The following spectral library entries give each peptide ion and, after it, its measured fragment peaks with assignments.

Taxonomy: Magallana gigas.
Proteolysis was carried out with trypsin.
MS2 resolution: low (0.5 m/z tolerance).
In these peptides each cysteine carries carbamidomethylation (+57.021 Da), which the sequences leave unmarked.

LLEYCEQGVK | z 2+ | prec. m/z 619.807
  199.16 / 16 = a2
  227.19 / 21 = b2
  303.32 / 9 = y3
  356.24 / 11 = b3
  360.66 / 6 = y6 2+
  431.31 / 10 = y4
  491.22 / 6 = a4
  497.69 / 7 = y8-H2O 2+
  506.84 / 28 = y8 2+
  519.30 / 7 = b4
  536.25 / 6
  542.38 / 6 = y5-H2O
  560.26 / 16 = y5
  563.43 / 25 = y9 2+
  584.44 / 6
  597.71 / 5
  601.61 / 10
  602.51 / 10
  603.48 / 5
  604.28 / 6
  606.19 / 8
  607.24 / 6
  610.60 / 45 = prec-H2O 2+
  611.48 / 21
  679.13 / 6
  708.80 / 6
  716.62 / 8
  720.35 / 26 = y6
  721.43 / 14 = y6 13C
  722.72 / 9
  759.55 / 5
  816.07 / 7
  848.42 / 6
  883.43 / 64 = y7
  884.40 / 21 = y7 13C
  936.41 / 8 = b7
  1012.41 / 100 = y8
  1013.43 / 47 = y8 13C
  1092.48 / 18 = b9
  1093.52 / 8 = b9 13C
Posterior probability: 0.99

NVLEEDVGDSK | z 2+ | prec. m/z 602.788
  186.13 / 13 = a2
  214.10 / 18 = b2
  327.26 / 14 = b3
  349.25 / 5 = y3
  406.24 / 11 = y4
  456.31 / 9 = b4
  457.26 / 3 = b4 13C
  487.35 / 5
  496.20 / 6 = y9 2+
  496.82 / 3
  500.41 / 5
  505.24 / 5 = y5
  545.54 / 4
  546.33 / 4
  549.61 / 4
  550.34 / 5
  567.35 / 3 = b5-H2O
  576.52 / 8
  584.47 / 6
  585.32 / 16 = b5
  586.39 / 3 = b5 13C
  590.87 / 4
  591.96 / 3
  593.54 / 38 = prec-H2O 2+
  594.31 / 20
  620.32 / 10 = y6
  700.25 / 5 = b6
  749.34 / 20 = y7
  750.38 / 5 = y7 13C
  763.60 / 3
  799.40 / 6 = b7
  800.47 / 4
  839.30 / 3 = b8-NH3
  856.41 / 4 = b8
  878.38 / 41 = y8
  879.37 / 15 = y8 13C
  971.40 / 5 = b9
  991.42 / 100 = y9
  992.44 / 42 = y9 13C
  1100.59 / 4
Posterior probability: 0.99